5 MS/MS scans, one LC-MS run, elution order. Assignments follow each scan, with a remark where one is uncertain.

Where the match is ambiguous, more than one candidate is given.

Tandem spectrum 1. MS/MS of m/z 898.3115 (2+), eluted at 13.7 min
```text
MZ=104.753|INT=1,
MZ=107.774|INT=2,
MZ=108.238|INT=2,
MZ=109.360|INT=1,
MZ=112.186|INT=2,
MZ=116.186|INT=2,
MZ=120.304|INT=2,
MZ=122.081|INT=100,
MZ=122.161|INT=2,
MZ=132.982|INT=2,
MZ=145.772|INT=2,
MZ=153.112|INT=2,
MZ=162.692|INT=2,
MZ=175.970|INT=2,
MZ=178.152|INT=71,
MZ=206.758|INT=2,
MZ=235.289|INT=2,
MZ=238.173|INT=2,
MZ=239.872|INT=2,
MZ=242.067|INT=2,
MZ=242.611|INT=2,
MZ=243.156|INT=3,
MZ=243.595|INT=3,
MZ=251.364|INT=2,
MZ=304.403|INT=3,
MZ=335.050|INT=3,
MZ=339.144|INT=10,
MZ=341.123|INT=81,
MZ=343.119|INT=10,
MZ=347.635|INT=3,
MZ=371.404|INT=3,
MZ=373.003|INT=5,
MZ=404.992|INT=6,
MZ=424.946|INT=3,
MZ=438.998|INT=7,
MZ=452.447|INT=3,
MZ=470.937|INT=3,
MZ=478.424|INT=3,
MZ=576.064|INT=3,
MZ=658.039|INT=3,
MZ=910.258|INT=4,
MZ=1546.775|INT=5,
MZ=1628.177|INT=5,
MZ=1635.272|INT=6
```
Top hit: no peptide assigned

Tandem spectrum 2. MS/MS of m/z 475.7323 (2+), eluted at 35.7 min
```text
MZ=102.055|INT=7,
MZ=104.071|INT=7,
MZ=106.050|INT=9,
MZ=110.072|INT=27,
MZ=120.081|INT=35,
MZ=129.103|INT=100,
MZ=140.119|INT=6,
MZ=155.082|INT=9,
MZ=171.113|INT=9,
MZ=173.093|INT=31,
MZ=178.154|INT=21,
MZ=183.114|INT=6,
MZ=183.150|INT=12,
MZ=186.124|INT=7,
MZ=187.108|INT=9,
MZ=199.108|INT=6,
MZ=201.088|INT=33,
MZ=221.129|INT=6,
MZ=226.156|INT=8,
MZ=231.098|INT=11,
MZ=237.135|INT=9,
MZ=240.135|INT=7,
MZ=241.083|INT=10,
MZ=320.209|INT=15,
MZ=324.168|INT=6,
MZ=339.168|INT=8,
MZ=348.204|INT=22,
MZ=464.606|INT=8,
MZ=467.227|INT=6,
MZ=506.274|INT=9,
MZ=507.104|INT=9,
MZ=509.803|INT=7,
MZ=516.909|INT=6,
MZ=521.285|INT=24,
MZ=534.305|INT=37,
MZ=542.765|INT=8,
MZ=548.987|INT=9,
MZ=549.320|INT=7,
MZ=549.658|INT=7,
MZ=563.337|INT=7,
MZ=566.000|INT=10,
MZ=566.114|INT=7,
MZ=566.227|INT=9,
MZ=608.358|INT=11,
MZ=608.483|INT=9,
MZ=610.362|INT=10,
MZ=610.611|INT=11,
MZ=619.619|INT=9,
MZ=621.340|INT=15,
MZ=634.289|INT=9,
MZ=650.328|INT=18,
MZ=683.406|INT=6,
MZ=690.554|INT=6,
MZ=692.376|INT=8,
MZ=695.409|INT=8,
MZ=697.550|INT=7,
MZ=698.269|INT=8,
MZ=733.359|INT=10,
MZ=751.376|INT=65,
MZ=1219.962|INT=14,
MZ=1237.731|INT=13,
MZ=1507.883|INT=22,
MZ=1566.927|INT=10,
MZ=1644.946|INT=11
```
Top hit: EEASPLHPA
Assignment confidence: 0.95
Close rivals: none in contention
Peak assignments: y2 at 187.11; y3 at 324.17; y5 at 534.31; y6 at 621.34; y7 at 692.38; b2-H2O at 241.08; a1 at 102.06; a2 at 231.10; H immonium at 110.07

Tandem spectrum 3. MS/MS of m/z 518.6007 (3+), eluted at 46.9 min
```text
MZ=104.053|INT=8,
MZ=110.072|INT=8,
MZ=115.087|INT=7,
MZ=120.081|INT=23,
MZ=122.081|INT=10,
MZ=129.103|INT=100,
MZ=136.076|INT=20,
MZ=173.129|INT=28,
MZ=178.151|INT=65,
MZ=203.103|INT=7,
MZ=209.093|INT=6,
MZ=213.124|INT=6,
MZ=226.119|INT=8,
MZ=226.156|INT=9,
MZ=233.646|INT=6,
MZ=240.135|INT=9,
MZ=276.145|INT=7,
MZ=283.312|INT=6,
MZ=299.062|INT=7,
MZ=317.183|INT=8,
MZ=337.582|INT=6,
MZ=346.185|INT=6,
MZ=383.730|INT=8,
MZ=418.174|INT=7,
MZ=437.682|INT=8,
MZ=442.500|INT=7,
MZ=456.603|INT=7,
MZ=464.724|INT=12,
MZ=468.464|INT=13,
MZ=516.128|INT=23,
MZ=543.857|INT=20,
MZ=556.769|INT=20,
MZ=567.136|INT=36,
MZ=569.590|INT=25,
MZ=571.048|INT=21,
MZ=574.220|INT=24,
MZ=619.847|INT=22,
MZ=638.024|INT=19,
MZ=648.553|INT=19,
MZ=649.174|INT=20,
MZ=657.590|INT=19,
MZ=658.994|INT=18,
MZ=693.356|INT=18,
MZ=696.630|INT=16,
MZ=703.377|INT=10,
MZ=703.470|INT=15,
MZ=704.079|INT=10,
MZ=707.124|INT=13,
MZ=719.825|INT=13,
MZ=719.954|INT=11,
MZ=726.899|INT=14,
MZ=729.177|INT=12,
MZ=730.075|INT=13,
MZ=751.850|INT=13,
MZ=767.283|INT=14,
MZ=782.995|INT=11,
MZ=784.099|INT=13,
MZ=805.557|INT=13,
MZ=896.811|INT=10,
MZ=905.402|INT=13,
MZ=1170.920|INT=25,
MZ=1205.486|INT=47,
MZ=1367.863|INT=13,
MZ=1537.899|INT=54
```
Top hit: no reliable match

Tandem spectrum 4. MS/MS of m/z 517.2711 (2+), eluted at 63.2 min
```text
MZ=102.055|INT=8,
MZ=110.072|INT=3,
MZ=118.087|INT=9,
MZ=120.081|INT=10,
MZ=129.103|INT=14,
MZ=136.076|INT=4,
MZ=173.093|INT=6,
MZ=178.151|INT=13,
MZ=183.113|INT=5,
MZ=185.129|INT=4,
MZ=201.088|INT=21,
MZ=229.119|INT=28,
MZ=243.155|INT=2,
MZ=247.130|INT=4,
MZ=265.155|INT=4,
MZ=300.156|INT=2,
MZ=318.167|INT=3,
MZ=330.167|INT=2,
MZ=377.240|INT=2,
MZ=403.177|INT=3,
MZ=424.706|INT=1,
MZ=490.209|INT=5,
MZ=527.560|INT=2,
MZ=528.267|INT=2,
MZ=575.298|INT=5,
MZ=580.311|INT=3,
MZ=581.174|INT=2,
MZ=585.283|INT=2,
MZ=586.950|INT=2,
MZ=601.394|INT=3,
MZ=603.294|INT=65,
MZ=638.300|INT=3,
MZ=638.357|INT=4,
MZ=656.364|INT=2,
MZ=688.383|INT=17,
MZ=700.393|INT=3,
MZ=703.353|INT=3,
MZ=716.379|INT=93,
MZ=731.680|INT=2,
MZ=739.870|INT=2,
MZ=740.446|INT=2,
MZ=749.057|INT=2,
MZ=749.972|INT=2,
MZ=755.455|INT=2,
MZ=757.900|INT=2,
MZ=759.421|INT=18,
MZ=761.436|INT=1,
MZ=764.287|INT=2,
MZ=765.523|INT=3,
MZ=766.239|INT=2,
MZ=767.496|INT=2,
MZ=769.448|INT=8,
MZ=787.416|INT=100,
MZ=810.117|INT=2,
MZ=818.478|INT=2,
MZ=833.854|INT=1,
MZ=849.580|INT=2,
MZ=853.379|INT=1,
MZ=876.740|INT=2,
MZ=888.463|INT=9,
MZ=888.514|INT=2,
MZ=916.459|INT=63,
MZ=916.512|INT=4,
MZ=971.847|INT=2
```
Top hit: ELTRCLAEV
Assignment confidence: 0.90
Close rivals: none in contention
Peak assignments: y1 at 118.09; y2 at 247.13; y3 at 318.17; b5 at 603.29; b6 at 716.38; b7 at 787.42; b8 at 916.46; y2-H2O at 229.12; y3-H2O at 300.16; b5-H2O at 585.28; a1 at 102.06; a5 at 575.30; a6 at 688.38; a7 at 759.42; a8 at 888.46; internal AE-CO at 173.09; internal LA at 185.13; internal AE at 201.09

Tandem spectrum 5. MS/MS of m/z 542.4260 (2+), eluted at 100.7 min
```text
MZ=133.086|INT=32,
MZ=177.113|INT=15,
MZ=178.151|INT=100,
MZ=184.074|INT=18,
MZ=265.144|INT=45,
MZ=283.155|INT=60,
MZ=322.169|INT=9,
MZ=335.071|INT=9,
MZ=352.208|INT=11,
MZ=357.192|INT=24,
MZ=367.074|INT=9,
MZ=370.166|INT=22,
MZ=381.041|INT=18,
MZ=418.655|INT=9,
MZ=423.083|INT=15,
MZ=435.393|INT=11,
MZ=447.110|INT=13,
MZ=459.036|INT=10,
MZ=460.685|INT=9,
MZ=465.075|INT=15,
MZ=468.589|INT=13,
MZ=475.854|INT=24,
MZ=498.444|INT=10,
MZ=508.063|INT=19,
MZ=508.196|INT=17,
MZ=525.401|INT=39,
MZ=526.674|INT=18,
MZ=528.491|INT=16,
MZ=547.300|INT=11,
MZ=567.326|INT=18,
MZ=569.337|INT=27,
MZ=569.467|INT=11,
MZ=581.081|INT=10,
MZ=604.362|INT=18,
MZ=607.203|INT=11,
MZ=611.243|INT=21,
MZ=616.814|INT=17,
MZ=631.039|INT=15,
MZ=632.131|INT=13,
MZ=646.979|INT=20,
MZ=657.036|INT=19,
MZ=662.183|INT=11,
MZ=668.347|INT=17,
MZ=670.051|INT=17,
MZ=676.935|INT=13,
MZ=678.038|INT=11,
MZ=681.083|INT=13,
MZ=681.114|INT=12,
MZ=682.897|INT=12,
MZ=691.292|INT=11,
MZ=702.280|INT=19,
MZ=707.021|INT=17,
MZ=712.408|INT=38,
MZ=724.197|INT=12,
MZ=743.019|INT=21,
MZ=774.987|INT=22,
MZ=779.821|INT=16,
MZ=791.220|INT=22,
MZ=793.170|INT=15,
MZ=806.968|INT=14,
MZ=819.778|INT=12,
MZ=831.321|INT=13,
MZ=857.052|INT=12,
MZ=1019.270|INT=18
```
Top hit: unknown

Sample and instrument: The origin of the sample is Homo sapiens. HLA class I complexes immunoprecipitated with W6/32 antibody, eluted with acetic acid, peptides separated on ProSwift RP-1S into two pooled fractions (even/odd), label-free, Orbitrap Fusion Lumos. Experimental condition: strain: HCT116; material: colon cancer cells. The peptides were analyzed without enzymatic digestion. Note that the instrument was Orbitrap Fusion Lumos.